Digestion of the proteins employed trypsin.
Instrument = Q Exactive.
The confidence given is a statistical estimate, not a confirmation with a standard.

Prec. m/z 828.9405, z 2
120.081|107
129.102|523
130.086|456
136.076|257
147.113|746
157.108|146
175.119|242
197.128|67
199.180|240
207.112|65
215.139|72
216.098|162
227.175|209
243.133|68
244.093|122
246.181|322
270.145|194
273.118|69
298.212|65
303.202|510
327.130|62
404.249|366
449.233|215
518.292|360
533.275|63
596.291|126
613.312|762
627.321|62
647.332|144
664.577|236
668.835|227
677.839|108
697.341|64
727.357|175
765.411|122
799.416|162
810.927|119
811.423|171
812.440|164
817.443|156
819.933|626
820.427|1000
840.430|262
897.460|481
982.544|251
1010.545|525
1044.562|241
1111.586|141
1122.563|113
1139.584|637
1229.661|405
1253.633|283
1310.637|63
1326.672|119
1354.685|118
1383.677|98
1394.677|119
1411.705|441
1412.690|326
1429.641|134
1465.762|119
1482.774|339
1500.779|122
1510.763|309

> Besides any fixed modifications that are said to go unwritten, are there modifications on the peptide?
No, none.

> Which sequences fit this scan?
RPMLDNLGLENTGVK - 99%

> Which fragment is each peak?
y(1)-H2O: 129.102
y(1)-NH3: 130.086
y(1): 147.113
internal LE-CO: 215.139
internal NT: 216.098
internal LE: 243.133
internal EN: 244.093
y(2): 246.181
internal NTG: 273.118
y(3): 303.202
y(4): 404.249
b(8)^2: 449.233
y(5): 518.292
b(5)-NH3: 596.291
b(5): 613.312
b(11)^2: 627.321
y(6): 647.332
b(12)-H2O^2: 668.835
b(12)^2: 677.839
b(13)-H2O^2: 697.341
b(6): 727.357
a(7): 812.440
y(8): 817.443
parent-H2O^2: 819.933
parent-NH3^2: 820.427
b(7): 840.430
b(8): 897.460
a(9): 982.544
b(9): 1010.545
y(10): 1044.562
a(10): 1111.586
b(10)-NH3: 1122.563
b(10): 1139.584
b(11): 1253.633
b(12): 1354.685
b(13)-NH3: 1394.677
b(13): 1411.705
y(14)-H2O: 1482.774
y(14): 1500.779
b(14): 1510.763

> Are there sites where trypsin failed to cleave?
Missed cleavages: none.

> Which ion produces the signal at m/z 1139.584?
The peak at m/z 1139.584 belongs to b(10), i.e. the first 10 residues (RPMLDNLGLE), charge 1+.

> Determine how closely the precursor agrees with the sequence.
Referenced to the computed m/z of 828.9405, the error is 0.0 ppm.